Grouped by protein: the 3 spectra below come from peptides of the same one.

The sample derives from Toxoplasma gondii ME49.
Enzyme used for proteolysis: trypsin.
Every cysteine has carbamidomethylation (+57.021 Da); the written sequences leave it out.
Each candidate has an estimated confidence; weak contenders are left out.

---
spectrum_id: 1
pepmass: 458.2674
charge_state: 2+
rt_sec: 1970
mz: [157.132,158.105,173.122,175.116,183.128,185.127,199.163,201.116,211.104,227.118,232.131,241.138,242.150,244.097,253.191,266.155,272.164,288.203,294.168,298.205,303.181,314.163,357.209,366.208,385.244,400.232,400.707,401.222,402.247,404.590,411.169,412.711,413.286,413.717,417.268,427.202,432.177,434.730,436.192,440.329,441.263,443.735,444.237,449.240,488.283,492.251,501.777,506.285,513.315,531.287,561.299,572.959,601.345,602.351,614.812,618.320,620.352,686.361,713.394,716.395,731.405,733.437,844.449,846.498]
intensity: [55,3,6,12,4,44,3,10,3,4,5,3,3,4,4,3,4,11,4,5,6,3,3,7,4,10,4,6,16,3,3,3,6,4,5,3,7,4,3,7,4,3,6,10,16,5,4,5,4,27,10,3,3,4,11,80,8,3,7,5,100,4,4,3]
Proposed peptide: ALLSEVAGR, 0.99
Fragment assignments: 157.132: a2, 175.116: y1, 185.127: b2, 303.181: y3, 366.208: y7++, 385.244: b4, 402.247: y4, 531.287: y5, 618.320: y6, 713.394: y7-H2O, 731.405: y7

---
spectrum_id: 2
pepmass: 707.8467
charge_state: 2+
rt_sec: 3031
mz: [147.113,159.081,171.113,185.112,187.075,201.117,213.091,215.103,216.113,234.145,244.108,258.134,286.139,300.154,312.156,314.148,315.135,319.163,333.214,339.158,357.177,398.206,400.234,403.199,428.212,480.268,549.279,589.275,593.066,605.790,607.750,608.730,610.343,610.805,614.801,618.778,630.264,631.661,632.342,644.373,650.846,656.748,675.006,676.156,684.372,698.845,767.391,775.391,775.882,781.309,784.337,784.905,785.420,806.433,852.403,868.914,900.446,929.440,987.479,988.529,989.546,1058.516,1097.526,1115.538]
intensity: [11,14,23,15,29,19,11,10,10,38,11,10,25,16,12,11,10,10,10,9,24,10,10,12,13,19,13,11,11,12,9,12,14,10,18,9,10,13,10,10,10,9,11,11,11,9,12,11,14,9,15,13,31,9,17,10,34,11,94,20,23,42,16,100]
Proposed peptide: ADLGASDTGFFVSK, 0.99
Fragment assignments: 147.113: y1, 171.113: internal-LG, 234.145: y2, 286.139: internal-DLG, 300.154: b3, 333.214: y3, 357.177: b4, 428.212: b5, 684.372: y6, 698.845: precursor-H2O++, 785.420: y7, 900.446: y8, 987.479: y9, 1058.516: y10, 1097.526: y11-H2O, 1115.538: y11

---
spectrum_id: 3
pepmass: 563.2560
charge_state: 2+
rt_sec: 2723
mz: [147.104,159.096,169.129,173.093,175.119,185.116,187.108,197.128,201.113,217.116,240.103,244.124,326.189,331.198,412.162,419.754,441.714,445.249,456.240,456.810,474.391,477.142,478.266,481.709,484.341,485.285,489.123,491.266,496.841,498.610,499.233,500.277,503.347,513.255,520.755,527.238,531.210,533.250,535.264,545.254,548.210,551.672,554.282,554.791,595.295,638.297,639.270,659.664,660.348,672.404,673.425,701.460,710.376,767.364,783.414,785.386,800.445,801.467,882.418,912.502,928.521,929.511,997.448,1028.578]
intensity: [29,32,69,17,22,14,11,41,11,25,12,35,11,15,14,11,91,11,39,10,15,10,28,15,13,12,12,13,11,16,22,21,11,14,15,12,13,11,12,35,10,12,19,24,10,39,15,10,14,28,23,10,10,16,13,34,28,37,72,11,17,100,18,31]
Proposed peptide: GADPFCFSPK, 0.99
Fragment assignments: 331.198: y3, 441.714: y7++, 478.266: y4, 638.297: y5, 882.418: y7, 997.448: y8

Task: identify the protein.
Uncharacterized protein (TGME49_310170, A0A125YTK4).

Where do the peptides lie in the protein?
GADPFCFSPK (69-78), ALLSEVAGR (526-534), ADLGASDTGFFVSK (674-687).

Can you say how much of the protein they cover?
The covered part amounts to 33 of 979 residues (3%).